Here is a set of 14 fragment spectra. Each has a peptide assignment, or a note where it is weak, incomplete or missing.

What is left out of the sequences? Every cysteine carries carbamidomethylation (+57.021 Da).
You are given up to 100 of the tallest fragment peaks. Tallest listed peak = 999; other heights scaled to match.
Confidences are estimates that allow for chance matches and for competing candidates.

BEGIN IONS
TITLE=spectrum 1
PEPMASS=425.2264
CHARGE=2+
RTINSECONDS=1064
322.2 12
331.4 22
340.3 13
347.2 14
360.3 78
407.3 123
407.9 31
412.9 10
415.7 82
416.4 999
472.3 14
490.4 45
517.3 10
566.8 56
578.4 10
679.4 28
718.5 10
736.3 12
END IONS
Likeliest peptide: LGTW(+31.99)VGGK, probability 0.90
PTMs: dioxidation on W4
Precursor error: -1.1 ppm
Bond coverage: 2 of 7
Order not shown by the fragments: L1-G2, T3-W4, V5-K8
Annotated peaks: 331.4: y6-H2O++, 360.3: y4, 416.4: p-H2O++, 490.4: b4, 679.4: y6

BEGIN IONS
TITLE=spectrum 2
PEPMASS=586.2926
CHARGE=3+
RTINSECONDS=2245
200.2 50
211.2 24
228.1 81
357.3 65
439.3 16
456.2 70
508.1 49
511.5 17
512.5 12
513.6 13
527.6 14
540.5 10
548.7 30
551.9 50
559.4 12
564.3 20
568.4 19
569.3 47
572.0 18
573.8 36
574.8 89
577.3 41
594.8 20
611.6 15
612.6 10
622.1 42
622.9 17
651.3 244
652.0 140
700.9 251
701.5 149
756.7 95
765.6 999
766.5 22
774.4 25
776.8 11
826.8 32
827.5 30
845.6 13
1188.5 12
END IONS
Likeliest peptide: NLEVLN(+0.98)DIAYANGGHR, probability 0.90
PTMs: deamidation on N6
Precursor error: +1.1 ppm
Bond coverage: 6 of 15
Order not shown by the fragments: N1-L2, N6-A9, A11-R16
Annotated peaks: 200.2: a2, 211.2: b2-NH3, 228.1: b2, 357.3: b3, 456.2: b4, 569.3: b5, 573.8: b10++, 651.3: y12++, 700.9: y13++, 756.7: y14-H2O++ or y14-NH3++, 765.6: y14++, 774.4: y7

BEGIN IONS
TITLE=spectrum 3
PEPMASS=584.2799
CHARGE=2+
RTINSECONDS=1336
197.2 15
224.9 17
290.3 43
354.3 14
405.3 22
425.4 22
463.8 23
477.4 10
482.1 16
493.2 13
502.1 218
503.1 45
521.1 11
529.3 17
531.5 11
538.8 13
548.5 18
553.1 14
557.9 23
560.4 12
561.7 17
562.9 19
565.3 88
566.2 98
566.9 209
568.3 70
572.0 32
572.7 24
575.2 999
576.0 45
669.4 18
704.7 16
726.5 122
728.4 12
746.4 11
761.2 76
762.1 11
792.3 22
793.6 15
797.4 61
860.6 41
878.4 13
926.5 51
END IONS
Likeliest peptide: QIEAGTYDE(+14.02)K, probability 0.90
PTMs: methylation on E9
Precursor error: -0.2 ppm
Bond coverage: 6 of 9
Order not shown by the fragments: Q1-I2, G5-T6, E9-K10
Annotated peaks: 290.3: y2, 405.3: y3, 425.4: b4-NH3, 463.8: y8++, 568.3: y4, 575.2: p-H2O++, 726.5: y6, 797.4: y7, 860.6: b8-H2O, 926.5: y8

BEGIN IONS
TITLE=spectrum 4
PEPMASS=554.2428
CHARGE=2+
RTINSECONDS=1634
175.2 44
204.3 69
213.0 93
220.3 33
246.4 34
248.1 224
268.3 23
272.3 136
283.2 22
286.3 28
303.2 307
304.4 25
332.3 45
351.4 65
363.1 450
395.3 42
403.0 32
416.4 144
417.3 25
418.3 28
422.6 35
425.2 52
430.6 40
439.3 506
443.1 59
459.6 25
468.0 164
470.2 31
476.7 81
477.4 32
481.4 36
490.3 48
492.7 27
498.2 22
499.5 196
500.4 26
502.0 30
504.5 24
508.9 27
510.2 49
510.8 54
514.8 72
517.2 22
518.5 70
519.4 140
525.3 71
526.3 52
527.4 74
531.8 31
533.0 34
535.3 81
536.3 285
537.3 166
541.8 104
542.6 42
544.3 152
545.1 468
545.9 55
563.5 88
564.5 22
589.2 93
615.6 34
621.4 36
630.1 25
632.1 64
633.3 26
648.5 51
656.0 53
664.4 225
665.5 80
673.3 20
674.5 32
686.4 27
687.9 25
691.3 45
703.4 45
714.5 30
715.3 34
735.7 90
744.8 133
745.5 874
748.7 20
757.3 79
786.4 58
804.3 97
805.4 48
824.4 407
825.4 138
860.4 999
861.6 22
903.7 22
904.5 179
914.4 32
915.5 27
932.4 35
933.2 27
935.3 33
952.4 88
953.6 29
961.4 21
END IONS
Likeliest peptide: no peptide assigned

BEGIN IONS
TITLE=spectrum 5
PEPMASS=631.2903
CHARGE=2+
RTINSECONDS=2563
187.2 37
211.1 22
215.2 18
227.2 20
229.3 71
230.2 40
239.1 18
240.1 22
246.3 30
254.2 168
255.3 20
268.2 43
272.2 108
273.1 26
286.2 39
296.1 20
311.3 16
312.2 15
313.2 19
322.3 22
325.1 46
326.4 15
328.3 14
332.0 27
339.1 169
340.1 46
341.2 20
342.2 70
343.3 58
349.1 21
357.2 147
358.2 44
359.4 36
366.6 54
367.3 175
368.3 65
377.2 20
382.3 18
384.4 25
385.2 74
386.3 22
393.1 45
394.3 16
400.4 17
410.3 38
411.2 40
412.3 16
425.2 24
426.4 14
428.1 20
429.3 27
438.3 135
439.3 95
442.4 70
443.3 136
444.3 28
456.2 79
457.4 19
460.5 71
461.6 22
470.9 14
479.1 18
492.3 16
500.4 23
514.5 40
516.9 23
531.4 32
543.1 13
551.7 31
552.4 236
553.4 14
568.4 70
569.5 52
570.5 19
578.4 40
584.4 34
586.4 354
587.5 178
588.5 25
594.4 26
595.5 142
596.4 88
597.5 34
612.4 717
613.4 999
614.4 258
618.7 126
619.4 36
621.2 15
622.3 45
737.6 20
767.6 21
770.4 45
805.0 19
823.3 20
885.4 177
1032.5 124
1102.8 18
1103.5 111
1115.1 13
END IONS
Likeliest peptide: SAAFDW(+31.99)IYEK, probability 0.40
Annotated peaks: 349.1: a4, 377.2: b4, 439.3: y3, 443.3: y6++, 552.4: y4, 553.4: y4 isotope, 622.3: p-H2O++, 770.4: y5, 885.4: y6, 1032.5: y7, 1103.5: y8

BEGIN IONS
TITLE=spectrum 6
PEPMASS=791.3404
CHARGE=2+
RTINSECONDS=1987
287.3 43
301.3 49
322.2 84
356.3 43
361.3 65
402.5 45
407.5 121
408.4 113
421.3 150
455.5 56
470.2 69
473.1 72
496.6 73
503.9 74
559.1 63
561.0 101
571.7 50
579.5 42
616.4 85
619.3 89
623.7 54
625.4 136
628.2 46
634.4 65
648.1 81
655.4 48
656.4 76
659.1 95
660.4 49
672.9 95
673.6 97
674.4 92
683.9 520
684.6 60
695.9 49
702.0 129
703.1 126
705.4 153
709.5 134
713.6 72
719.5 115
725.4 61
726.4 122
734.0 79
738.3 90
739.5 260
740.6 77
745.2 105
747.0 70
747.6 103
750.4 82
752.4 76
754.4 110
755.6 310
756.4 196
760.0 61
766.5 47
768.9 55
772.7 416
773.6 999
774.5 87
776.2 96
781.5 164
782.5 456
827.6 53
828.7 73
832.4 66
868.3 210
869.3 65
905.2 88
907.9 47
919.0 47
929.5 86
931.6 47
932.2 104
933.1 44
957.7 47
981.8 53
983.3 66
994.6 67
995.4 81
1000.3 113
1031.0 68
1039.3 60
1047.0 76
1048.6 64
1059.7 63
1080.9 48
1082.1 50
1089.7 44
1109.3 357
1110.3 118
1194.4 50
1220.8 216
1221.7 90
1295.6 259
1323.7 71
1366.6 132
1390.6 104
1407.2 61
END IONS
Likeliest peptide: NTAWNN(-17.03)GDTGFVM(+15.99)R, probability 0.40; alternatively NTAWN(-17.03)NGDTGFVM(+15.99)R, probability 0.30
Annotated peaks (top candidate): 322.2: y2, 421.3: y3, 473.1: b4, 625.4: y5, 683.9: y12++, 726.4: y6, 782.5: p-H2O++, 995.4: y9, 1109.3: y10, 1110.3: y10 isotope, 1295.6: y11, 1366.6: y12

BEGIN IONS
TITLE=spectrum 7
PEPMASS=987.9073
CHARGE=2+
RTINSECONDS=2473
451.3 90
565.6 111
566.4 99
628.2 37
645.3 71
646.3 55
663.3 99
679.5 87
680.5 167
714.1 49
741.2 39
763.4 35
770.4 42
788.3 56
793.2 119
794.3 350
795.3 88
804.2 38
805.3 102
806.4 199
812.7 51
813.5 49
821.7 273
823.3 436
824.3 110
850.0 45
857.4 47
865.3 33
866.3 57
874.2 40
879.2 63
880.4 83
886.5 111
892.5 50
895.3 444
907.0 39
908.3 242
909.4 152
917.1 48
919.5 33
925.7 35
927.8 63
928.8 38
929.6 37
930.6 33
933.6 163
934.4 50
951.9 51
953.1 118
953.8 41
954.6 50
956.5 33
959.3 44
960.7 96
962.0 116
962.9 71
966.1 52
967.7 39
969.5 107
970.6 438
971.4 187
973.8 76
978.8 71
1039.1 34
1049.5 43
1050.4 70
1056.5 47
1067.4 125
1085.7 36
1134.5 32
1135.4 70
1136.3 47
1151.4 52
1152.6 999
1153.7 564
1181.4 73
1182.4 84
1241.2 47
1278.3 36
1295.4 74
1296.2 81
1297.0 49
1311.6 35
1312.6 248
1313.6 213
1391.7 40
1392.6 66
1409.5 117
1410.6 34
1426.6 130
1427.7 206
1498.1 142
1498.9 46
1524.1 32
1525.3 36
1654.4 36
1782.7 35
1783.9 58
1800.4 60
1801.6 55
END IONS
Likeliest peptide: ADFGSANCPFNNNN(+0.98)FER, probability 0.45; alternatively ADFGSANCPFNNN(+0.98)NFER, probability 0.35; alternatively ADFGSANCPFNN(+0.98)NNFER, probability 0.15
Annotated peaks (top candidate): 451.3: y3, 645.3: b7-H2O, 663.3: b7, 680.5: y5, 793.2: y13++, 794.3: y6, 795.3: y6 isotope, 805.3: b8-H2O, 806.4: b8-NH3, 821.7: y14++, 823.3: b8, 824.3: b8 isotope, 895.3: y15++, 908.3: y7, 909.4: y7 isotope, 1049.5: b10-H2O, 1050.4: b10-NH3, 1067.4: b10, 1134.5: y9-H2O, 1135.4: y9-NH3, 1136.3: y9-NH3 isotope, 1152.6: y9, 1153.7: y9 isotope, 1181.4: b11, 1312.6: y10, 1313.6: y10 isotope, 1392.6: b13-NH3, 1409.5: b13, 1410.6: b13 isotope, 1426.6: y11, 1782.7: b16-H2O

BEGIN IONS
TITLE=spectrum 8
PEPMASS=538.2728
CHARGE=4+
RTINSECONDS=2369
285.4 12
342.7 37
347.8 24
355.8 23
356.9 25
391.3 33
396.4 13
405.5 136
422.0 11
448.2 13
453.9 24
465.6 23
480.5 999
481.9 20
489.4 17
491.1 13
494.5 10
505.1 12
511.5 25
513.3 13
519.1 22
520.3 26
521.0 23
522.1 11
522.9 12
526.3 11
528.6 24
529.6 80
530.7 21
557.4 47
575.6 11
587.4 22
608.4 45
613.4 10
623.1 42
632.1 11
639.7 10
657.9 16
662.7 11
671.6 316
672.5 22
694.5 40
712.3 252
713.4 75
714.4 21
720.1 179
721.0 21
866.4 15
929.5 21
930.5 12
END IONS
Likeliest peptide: FSAHGLVPPAITGM(+15.99)HN(+0.98)GDAIK, probability 0.70
Annotated peaks: 405.5: b8++, 453.9: b9++, 623.1: y12++, 671.6: y13++, 712.3: b7, 713.4: b7 isotope, 720.1: y14++

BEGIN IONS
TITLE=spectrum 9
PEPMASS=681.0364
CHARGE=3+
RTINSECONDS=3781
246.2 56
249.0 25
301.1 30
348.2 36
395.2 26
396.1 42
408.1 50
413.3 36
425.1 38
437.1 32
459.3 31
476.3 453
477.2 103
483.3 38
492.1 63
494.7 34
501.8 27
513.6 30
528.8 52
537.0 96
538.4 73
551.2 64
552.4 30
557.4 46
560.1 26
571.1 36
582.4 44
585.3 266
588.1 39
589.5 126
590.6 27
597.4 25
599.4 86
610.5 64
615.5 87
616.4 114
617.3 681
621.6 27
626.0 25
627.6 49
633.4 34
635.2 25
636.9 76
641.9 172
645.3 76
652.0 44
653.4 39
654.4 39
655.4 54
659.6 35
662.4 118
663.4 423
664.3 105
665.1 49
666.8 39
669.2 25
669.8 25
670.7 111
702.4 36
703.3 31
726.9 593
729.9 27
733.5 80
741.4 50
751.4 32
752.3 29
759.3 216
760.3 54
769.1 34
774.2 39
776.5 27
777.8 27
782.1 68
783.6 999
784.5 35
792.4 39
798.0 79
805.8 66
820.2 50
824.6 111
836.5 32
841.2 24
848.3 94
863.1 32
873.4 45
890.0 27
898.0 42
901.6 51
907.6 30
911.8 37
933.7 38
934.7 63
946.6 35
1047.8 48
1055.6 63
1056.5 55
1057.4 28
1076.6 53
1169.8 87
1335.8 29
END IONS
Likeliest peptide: TGGTSSAAPVVAGIIGLLN(+0.98)DAR, probability 0.80; alternatively TGGTSSAAPVVAGIIGLLNDAR(+0.98), probability 0.05
Annotated peaks (top candidate): 476.3: y4, 477.2: y4 isotope, 557.4: y11++, 585.3: b14++, 589.5: y5, 590.6: y5 isotope, 615.5: b8-H2O, 616.4: b8-NH3, 633.4: b8, 641.9: b15++, 670.7: b16++, 726.9: b17++, 759.3: y7, 760.3: y7 isotope, 783.6: b18++, 1169.8: b14

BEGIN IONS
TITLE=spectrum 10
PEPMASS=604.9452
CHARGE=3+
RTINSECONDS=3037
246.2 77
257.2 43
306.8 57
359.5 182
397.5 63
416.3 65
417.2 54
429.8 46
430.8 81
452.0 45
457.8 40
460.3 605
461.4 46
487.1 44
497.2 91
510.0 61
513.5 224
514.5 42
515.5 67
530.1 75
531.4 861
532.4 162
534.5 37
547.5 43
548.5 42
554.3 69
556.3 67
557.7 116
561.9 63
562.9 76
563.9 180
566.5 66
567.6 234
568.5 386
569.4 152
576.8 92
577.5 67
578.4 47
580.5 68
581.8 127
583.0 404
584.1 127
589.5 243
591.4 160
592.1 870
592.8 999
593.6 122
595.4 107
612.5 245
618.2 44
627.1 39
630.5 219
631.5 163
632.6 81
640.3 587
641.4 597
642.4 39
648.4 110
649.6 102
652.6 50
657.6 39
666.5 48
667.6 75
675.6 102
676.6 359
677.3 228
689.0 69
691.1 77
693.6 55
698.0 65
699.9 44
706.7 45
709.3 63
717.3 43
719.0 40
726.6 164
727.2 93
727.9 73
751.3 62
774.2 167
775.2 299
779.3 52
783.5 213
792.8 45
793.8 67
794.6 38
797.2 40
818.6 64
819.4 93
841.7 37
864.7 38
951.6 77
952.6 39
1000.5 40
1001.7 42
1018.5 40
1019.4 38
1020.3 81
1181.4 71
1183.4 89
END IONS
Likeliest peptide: LN(+0.98)GN(+0.98)DWCGTYVATIAR, probability 0.90
PTMs: deamidation on N2 and deamidation on N4
Precursor error: -0.6 ppm
Bond coverage: 8 of 15
Order not shown by the fragments: L1-W6, G8-T9, A15-R16
Annotated peaks: 246.2: y2, 359.5: y3, 460.3: y4 or b8++, 531.4: y5, 532.4: y5 isotope, 556.3: y10++, 592.1: b10++, 612.5: y6-H2O, 630.5: y6, 677.3: b12++, 951.6: y9, 952.6: y9 isotope, 1020.3: b9, 1183.4: b10

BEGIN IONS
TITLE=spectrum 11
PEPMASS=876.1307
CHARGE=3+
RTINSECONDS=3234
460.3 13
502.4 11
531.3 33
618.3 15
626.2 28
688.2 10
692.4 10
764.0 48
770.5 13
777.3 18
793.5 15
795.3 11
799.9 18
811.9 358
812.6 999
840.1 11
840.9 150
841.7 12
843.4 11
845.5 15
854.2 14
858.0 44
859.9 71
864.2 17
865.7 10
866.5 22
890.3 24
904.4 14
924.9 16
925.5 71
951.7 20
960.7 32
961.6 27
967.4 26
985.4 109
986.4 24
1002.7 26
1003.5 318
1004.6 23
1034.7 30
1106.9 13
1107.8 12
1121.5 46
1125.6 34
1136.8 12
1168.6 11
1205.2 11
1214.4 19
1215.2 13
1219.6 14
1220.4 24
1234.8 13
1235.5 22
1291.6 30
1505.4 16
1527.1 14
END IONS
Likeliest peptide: VVDASSFALLPPGHPQ(+0.98)STVYVLAEK, probability 0.80
Annotated peaks: 764.0: y14++, 812.6: y15++, 859.9: y16-H2O++, 890.3: b9, 925.5: y17++, 960.7: y18++, 985.4: b10-H2O, 986.4: b10-H2O isotope, 1003.5: b10, 1004.6: b10 isotope, 1235.5: y11

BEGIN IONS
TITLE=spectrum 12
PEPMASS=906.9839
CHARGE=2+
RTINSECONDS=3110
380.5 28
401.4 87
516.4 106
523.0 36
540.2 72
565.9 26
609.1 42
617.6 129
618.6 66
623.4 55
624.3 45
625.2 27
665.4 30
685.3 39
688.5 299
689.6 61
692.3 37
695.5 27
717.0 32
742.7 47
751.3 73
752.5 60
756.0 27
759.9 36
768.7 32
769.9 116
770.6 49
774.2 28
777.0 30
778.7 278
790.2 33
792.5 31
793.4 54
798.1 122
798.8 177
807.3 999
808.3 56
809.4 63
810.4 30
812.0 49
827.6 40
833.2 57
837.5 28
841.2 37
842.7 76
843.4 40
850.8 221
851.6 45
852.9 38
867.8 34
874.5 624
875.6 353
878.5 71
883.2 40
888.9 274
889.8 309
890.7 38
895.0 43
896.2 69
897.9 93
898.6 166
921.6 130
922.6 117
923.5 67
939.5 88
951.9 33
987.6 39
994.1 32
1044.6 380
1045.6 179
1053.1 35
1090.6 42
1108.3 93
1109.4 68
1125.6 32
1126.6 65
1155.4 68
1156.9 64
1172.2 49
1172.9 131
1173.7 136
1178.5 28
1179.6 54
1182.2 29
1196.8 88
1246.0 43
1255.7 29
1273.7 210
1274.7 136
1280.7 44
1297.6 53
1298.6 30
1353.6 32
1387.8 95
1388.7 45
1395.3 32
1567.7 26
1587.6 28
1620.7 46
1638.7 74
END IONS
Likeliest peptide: ISGPANTQGIWATDLLR, probability 0.99
PTMs: none
Precursor error: +0.1 ppm
Bond coverage: 13 of 16
Order not shown by the fragments: P4-A5, L15-R17
Annotated peaks: 401.4: y3, 516.4: y4, 540.2: b6, 617.6: y5, 618.6: y5 isotope, 623.4: b7-H2O, 688.5: y6, 689.6: y6 isotope, 778.7: y14++, 798.1: y15-H2O++, 807.3: y15++, 809.4: b9-NH3, 810.4: b9-NH3 isotope, 850.8: y16++, 874.5: y7, 875.6: y7 isotope, 897.9: p-H2O++, 921.6: b10-H2O, 939.5: b10, 987.6: y8, 1044.6: y9, 1045.6: y9 isotope, 1125.6: b11, 1172.9: y10, 1179.6: b12-NH3, 1196.8: b12, 1255.7: y11-H2O, 1273.7: y11, 1274.7: y11 isotope, 1280.7: b13-NH3, 1297.6: b13, 1298.6: b13 isotope, 1387.8: y12, 1388.7: y12 isotope

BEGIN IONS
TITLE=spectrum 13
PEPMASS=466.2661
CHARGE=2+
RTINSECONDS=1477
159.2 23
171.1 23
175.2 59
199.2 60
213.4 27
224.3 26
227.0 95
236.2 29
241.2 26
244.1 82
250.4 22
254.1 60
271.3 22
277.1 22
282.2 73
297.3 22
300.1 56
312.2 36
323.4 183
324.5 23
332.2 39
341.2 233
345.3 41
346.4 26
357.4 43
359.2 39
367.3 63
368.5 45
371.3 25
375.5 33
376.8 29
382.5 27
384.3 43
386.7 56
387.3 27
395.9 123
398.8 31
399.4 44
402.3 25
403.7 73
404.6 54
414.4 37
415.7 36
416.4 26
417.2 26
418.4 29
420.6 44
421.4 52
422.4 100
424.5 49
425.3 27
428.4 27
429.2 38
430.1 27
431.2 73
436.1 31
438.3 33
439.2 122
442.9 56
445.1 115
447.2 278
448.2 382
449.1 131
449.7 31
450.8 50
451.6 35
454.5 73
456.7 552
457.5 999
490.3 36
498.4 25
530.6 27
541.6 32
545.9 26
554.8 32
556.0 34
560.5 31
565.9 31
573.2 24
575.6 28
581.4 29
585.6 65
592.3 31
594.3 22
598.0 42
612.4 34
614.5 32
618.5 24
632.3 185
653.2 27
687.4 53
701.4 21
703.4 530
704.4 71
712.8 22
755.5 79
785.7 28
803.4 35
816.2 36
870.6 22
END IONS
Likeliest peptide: Q(+0.98)GLFQLPK, probability 0.45
Annotated peaks: 227.0: y2-NH3, 244.1: y2, 282.2: b3-H2O, 300.1: b3, 429.2: b4-H2O, 447.2: b4, 457.5: p-H2O++, 632.3: y5

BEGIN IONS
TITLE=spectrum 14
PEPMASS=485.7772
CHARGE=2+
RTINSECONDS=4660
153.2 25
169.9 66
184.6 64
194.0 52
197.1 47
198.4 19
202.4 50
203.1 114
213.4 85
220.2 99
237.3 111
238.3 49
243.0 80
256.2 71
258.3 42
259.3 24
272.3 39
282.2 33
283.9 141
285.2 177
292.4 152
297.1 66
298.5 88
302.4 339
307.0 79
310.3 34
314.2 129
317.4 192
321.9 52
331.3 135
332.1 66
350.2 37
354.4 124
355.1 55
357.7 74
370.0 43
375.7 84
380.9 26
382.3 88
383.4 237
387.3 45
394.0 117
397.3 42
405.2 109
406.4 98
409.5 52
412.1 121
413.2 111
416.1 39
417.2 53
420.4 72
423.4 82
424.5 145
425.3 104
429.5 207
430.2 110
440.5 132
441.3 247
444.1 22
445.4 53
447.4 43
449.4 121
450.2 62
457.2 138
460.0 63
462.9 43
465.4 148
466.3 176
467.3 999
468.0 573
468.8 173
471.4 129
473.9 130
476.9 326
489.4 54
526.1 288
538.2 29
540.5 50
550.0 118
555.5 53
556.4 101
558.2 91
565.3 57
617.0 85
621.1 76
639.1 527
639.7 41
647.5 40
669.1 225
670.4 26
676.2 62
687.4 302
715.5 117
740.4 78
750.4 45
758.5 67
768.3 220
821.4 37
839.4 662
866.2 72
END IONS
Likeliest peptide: (+27.99)-IAAEILEAL, probability 0.90
PTMs: formylation on the N-terminus
Precursor error: +1.6 ppm
Bond coverage: 6 of 8
Order not shown by the fragments: I1-A3
Annotated peaks: 203.1: y2, 256.2: a3, 283.9: b3, 476.9: p-H2O++, 526.1: b5, 558.2: y5, 639.1: b6, 687.4: y6, 768.3: b7, 821.4: b8-H2O, 839.4: b8

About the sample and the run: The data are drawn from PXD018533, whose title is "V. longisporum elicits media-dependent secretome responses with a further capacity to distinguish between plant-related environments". The sample is from Verticillium longisporum. The study compares the secreted proteins (exoproteome) of the vascular plant pathogen Verticillium longisporum grown in different media, including non-plant media, pectin-rich simulated xylem medium and xylem sap extracted from Brassica napus. Pre-grown mycelium was shifted into each medium for four days, and supernatant proteins were analysed by gel-based label-free LC-MS/MS. Enzyme: trypsin. Fragment spectra were generated by CID and measured on LTQ Orbitrap Velos. Low-resolution MS/MS; allow 0.5 m/z on fragment masses.